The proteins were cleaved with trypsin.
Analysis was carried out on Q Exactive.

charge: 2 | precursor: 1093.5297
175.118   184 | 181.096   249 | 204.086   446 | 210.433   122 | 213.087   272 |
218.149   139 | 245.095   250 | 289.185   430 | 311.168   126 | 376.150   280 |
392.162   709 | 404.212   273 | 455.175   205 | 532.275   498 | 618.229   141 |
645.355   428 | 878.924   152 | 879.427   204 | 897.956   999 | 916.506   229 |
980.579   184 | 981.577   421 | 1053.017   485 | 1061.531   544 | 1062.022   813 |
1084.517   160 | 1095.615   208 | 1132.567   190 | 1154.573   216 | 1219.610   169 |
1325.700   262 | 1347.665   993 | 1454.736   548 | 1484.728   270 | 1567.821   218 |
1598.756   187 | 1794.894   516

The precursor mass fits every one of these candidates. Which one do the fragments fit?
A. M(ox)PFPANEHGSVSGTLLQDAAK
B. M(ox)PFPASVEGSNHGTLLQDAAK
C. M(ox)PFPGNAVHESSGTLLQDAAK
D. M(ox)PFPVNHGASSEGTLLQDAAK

Which one? D, M(ox)PFPVNHGASSEGTLLQDAAK.

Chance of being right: 99%
Ion assignments: 218.149 y2, 289.185 y3, 404.212 y4, 532.275 y5, 645.355 y6, 916.506 y9, 1132.567 y11, 1219.610 y12, 1347.665 y14, 1484.728 y15, 1598.756 y16, 1794.894 y18, 897.956 y18^2+, 245.095 b2, 392.162 b3, 181.096 b2-64, 1061.531 p-64^2+, 1084.517 p-18^2+, 311.168 internal PVN